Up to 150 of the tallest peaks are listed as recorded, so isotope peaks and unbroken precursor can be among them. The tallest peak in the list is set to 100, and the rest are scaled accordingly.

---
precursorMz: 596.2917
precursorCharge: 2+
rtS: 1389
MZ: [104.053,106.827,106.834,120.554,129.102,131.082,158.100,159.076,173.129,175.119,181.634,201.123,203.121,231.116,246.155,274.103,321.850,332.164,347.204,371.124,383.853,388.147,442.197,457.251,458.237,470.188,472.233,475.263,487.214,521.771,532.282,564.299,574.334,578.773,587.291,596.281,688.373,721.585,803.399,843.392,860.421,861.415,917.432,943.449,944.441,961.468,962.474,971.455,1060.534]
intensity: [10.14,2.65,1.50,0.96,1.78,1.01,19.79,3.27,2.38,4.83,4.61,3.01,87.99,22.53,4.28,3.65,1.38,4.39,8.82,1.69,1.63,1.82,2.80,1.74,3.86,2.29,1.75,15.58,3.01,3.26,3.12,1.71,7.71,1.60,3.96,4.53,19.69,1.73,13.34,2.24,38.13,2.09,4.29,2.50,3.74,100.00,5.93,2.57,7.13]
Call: MVTGDNVQTAR (very high, 99%)
Chemical formula: C47H82N16O18S | Calculated mass: 1190.5714 Da | Precursor error: -2.1 ppm | Bond coverage: 10 of 10 | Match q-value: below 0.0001
Annotation:
104.053: imm. M
131.082: internal TG-28
159.076: internal TG
173.129: internal VT-28
175.119: y1
201.123: internal VT
203.121: a2
231.116: b2
246.155: y2
274.103: internal TGD
332.164: b3
347.204: y3
388.147: internal TGDN
457.251: y4-18
458.237: y4-17
472.233: y9-18^2+
475.263: y4
521.771: y10-18^2+
574.334: y5
587.291: prec-18^2+
688.373: y6
803.399: y7
843.392: y8-17
860.421: y8
944.441: y9-17
961.468: y9
962.474: y9 M+1
1060.534: y10

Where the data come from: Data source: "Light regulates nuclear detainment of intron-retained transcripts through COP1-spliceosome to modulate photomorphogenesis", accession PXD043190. Origin (species): Arabidopsis thaliana. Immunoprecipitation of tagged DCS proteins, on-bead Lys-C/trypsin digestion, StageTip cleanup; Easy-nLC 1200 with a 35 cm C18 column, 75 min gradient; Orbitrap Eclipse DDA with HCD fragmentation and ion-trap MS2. Conditions of this sample: genotype: DCS1 overexpression (YFP tag); treatment: immunoprecipitation bait DCS1 (YFP tag). Enzyme used for proteolysis: trypsin. Tandem mass spectra were obtained by HCD.